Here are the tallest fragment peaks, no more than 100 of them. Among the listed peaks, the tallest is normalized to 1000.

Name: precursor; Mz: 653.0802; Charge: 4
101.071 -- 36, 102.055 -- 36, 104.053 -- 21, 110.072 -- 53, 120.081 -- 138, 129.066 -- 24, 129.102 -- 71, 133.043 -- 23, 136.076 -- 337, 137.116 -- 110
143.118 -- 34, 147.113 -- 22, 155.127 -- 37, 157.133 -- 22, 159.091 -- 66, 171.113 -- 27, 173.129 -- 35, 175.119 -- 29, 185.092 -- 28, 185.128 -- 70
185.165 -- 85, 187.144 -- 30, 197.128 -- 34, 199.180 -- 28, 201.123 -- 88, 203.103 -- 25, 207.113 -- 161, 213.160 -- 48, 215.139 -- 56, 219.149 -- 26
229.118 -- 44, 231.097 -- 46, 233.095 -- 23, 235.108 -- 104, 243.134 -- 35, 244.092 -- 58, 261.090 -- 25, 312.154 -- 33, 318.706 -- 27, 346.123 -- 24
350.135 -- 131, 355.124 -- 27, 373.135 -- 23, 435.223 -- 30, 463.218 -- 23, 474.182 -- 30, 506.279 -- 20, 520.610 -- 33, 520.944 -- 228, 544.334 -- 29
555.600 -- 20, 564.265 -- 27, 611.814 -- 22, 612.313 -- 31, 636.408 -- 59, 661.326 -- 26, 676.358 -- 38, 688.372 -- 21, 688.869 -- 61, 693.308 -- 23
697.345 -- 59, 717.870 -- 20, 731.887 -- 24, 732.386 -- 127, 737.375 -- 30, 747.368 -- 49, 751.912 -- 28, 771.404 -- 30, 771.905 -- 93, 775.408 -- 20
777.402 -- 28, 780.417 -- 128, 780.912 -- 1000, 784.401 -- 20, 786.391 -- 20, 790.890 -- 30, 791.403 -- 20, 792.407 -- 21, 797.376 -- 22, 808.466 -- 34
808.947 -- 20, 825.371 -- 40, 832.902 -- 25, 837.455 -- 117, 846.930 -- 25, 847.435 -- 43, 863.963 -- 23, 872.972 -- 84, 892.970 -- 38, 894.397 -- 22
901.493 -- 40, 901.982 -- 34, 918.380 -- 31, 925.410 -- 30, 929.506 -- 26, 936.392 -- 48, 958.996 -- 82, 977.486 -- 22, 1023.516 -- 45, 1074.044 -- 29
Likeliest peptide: YADLTEDQLPSC(cam)ESLKDTIARAL
Posterior probability: 0.99
Chemical formula: C111H181N29O41S; Explained intensity: 59%; Backbone bonds with an ion: 12 of 22; From protein: Phosphoglycerate mutase 1 (PGAM1, P18669); Protein positions: 142-164; Order not fixed by the main ion series: C12-E13, S14-L23
Peaks accounted for:
780.91 → y14^2
136.08 → Y immonium
520.94 → y14^3
207.11 → a2
350.14 → b3
732.39 → y13^2
837.46 → y15^2
235.11 → b2
771.91 → y14-18^2
201.12 → int SL
959.00 → y17^2
688.87 → y12^2
244.09 → int DQ
215.14 → int LT
936.39 → b8
231.10 → int TE
1023.52 → y18^2
229.12 → int DL
901.49 → y16^2
892.97 → y16-17^2
101.07 → Q immonium
102.06 → E immonium
173.13 → int SL-28
197.13 → int LT-18
612.31 → y22^4
918.38 → b8-18
187.14 → int LT-28
1074.04 → y19^2
544.33 → y10^2
185.09 → int PS
564.27 → b5
203.10 → int TE-28
133.04 → C(cam) immonium
373.14 → int EDQ
463.22 → b4
693.31 → b6
792.41 → y21^3

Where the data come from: This sample is of Homo sapiens origin. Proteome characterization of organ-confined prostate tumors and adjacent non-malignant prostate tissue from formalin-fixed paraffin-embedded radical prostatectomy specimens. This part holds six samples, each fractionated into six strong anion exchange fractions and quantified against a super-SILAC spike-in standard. Sample details: material: prostate tissue, FFPE radical prostatectomy; extract: whole cell protein extract, FASP digest; method: super-SILAC spike-in, SAX fractionation, Q Exactive. The fragments were produced by HCD.